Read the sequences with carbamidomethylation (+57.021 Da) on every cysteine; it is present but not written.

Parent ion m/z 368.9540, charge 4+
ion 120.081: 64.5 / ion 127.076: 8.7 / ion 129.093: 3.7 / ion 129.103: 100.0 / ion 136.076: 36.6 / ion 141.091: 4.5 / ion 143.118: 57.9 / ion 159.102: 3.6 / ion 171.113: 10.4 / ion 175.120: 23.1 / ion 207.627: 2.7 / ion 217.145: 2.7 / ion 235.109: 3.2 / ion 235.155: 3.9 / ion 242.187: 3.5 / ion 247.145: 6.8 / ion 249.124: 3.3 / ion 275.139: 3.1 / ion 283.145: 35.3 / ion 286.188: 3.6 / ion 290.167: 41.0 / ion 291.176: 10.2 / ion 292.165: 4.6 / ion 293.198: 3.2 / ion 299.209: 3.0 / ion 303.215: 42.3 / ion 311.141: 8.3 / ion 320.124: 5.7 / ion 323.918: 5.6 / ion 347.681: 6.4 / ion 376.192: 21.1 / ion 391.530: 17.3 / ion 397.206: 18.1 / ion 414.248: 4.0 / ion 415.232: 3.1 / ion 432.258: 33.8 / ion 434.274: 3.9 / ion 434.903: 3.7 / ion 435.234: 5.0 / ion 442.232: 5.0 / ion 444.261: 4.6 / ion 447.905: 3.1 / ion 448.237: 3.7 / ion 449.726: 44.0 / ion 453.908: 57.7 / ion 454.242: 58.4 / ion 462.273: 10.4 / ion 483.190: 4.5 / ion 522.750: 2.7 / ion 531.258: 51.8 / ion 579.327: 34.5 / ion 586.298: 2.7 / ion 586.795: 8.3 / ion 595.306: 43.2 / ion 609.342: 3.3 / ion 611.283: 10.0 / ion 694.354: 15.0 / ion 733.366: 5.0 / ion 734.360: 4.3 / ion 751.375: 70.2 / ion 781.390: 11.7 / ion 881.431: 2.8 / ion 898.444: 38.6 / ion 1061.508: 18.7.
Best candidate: IGLKYFGDFEKR
Est. probability: 99%
Molecular formula: C70H105N17O18 | Calculated monoisotopic mass: 1471.7823 Da | Matched intensity: 80% | Bond coverage: 11 of 11 | Source protein: DNA polymerase beta (POLB, P06746) | Location: 138-149 | Protein's organism: Homo sapiens | Neutral mass: 1471.787 Da
Fragment ions:
ion 120.081: 64.5 "imm. F" / ion 127.076: 8.7 "none" / ion 129.093: 3.7 "none" / ion 129.103: 100.0 "none" / ion 136.076: 36.6 "imm. Y" / ion 141.091: 4.5 "none" / ion 143.118: 57.9 "a2+" / ion 159.102: 3.6 "none" / ion 171.113: 10.4 "b2+" / ion 175.120: 23.1 "y1+" / ion 207.627: 2.7 "y3-H2O++" / ion 217.145: 2.7 "none" / ion 235.109: 3.2 "none" / ion 235.155: 3.9 "none" / ion 242.187: 3.5 "int. LK" / ion 247.145: 6.8 "none" / ion 249.124: 3.3 "none" / ion 275.139: 3.1 "none" / ion 283.145: 35.3 "int. YF-CO" / ion 286.188: 3.6 "y2-NH3+" / ion 290.167: 41.0 "y4++" / ion 291.176: 10.2 "none" / ion 292.165: 4.6 "int. KY" / ion 293.198: 3.2 "none" / ion 299.209: 3.0 "int. GLK" / ion 303.215: 42.3 "y2+" / ion 311.141: 8.3 "int. YF" / ion 320.124: 5.7 "int. FGD" / ion 323.918: 5.6 "none" / ion 347.681: 6.4 "y5++" / ion 376.192: 21.1 "y6++" / ion 391.530: 17.3 "none" / ion 397.206: 18.1 "y9+++" / ion 414.248: 4.0 "y3-H2O+" / ion 415.232: 3.1 "y3-NH3+" / ion 432.258: 33.8 "y3+" / ion 434.274: 3.9 "none" / ion 434.903: 3.7 "y10+++" / ion 435.234: 5.0 "y10+++ iso1" / ion 442.232: 5.0 "none" / ion 444.261: 4.6 "none" / ion 447.905: 3.1 "none" / ion 448.237: 3.7 "none" / ion 449.726: 44.0 "y7++" / ion 453.908: 57.7 "y11+++" / ion 454.242: 58.4 "y11+++ iso1" / ion 462.273: 10.4 "int. GLKY" / ion 483.190: 4.5 "int. YFGD" / ion 522.750: 2.7 "y8-NH3++" / ion 531.258: 51.8 "y8++" / ion 579.327: 34.5 "y4+" / ion 586.298: 2.7 "y9-H2O++" / ion 586.795: 8.3 "y9-NH3++" / ion 595.306: 43.2 "y9++" / ion 609.342: 3.3 "none" / ion 611.283: 10.0 "none" / ion 694.354: 15.0 "y5+" / ion 733.366: 5.0 "y6-H2O+" / ion 734.360: 4.3 "none" / ion 751.375: 70.2 "y6+" / ion 781.390: 11.7 "none" / ion 881.431: 2.8 "none" / ion 898.444: 38.6 "y7+" / ion 1061.508: 18.7 "y8+".

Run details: Derived from Homo sapiens. Cleavage enzyme: trypsin. The fragments were produced by HCD.